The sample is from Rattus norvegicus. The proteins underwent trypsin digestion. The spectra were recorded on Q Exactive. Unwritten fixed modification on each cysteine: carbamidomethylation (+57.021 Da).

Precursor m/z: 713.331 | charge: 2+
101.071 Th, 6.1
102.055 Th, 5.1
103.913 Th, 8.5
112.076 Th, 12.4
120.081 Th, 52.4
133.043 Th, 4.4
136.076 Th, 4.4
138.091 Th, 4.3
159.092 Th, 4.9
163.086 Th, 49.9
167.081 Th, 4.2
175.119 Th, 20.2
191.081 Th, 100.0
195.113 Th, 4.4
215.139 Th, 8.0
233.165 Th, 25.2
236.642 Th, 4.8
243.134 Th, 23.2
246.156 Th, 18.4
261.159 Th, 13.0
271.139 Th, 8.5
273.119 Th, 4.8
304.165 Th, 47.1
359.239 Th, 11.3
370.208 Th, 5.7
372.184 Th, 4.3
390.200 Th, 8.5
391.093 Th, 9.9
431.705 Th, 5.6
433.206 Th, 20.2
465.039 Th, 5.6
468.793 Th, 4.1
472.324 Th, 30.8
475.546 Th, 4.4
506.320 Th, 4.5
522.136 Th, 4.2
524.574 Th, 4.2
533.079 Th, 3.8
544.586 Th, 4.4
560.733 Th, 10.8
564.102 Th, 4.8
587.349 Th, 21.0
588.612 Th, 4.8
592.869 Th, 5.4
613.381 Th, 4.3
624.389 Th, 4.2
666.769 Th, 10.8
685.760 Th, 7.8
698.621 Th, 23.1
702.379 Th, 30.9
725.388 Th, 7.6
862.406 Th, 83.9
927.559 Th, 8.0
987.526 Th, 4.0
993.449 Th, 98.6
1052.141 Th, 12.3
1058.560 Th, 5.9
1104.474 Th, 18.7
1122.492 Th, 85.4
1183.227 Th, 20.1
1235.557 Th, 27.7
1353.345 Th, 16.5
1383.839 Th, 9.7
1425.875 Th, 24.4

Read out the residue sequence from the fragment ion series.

The 2+ precursor ion, m/z 713.331, has neutral mass 1424.647 Da.

y-ion series, C-terminus onward, starting at 19.018 (water plus a proton):
y1 175.119: +156.101 = R
y2 246.156: +71.037 = A
y3 359.239: +113.083 = L/I
y4 472.324: +113.085 = L/I
y5 587.349: +115.025 = D
y6 702.379: +115.030 = D
y7 862.406: +160.027 = C(+57.02)
y8 993.449: +131.043 = M
y9 1122.492: +129.043 = E
y10 1235.557: +113.065 = L/I
MH+ minus the last y ion: 190.10 = F with the terminal +43.01

b series (read from the N-terminus; start 1.007, a proton):
b1 191.081: +190.074 = F with the terminal +43.01
b2 304.165: +113.084 = L/I
b3 433.206: +129.041 = E

Answer: the peptide is (carb)-FLEMCDDLLAR, with calculated mass 1424.643 Da. Note that the steps do not separate L from I.

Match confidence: 85%
Fragment ions: [(102.055, "imm E"), (120.081, "imm F"), (133.043, "imm C(cam)"), (163.086, "a1"), (175.119, "y1"), (191.081, "b1"), (215.139, "internal LE-CO"), (243.134, "internal LE"), (246.156, "y2"), (304.165, "b2"), (359.239, "y3"), (391.093, "internal CDD"), (431.705, "y7^2+"), (433.206, "b3"), (472.324, "y4"), (587.349, "y5"), (702.379, "y6"), (862.406, "y7"), (993.449, "y8"), (1104.474, "y9-H2O"), (1122.492, "y9"), (1235.557, "y10")]